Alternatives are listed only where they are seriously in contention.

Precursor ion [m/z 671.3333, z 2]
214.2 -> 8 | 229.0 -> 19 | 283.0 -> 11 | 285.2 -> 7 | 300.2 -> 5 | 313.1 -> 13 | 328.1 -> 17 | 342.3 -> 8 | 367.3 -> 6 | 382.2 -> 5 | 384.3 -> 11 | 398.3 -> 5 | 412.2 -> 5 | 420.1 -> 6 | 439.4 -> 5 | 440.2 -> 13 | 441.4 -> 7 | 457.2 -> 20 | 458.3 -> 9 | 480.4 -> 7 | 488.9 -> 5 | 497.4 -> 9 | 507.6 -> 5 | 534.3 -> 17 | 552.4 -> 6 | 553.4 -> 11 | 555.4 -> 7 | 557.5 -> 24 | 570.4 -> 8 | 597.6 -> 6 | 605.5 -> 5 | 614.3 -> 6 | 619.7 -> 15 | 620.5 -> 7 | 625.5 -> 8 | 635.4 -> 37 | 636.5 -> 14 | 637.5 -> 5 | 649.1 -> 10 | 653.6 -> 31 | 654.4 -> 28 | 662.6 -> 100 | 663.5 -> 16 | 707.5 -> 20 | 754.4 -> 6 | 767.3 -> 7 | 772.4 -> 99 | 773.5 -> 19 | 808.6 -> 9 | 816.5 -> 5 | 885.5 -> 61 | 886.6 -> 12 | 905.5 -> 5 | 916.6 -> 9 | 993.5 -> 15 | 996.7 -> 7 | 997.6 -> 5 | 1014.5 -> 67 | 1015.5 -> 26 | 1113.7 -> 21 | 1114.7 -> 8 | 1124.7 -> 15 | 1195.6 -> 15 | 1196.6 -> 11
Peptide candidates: {"[Carbamidomethyl]-GNVEIHTNAMAK": 0.75}
Observed mass: 1340.652 Da
Peak annotations: 662.6 precursor-H2O++ | 772.4 y7 | 1014.5 y9 | 885.5 y8 | 635.4 y6 | 1015.5 y9 13C | 557.5 y10++ | 1113.7 y10 | 457.2 b4 | 707.5 b6 | 773.5 y7 13C | 229.0 b2 | 534.3 y5 | 328.1 b3 | 993.5 b9 | 1195.6 b11 | 1124.7 b10 | 636.5 y6 13C | 440.2 b4-NH3 | 886.6 y8 13C | 553.4 b5-NH3 | 1196.6 b11 13C | 808.6 b7 | 497.4 b9++ | 458.3 b4 13C | 1114.7 y10 13C | 570.4 b5 | 552.4 b5-H2O | 614.3 y11++ | 420.1 y4 | 754.4 y7-H2O | 905.5 b8-NH3 | 300.2 a3

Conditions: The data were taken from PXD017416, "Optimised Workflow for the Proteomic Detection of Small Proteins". The sample material stems from Bacillus subtilis subsp. subtilis str. 168. Experimental condition: strain: 168 trp+; material: cells; extract: trypsin digest; method: LTQ Orbitrap Elite, CID. The digesting enzyme was trypsin. Fragmentation was carried out by CID. The fragment scans are low resolution (about ±0.5 m/z).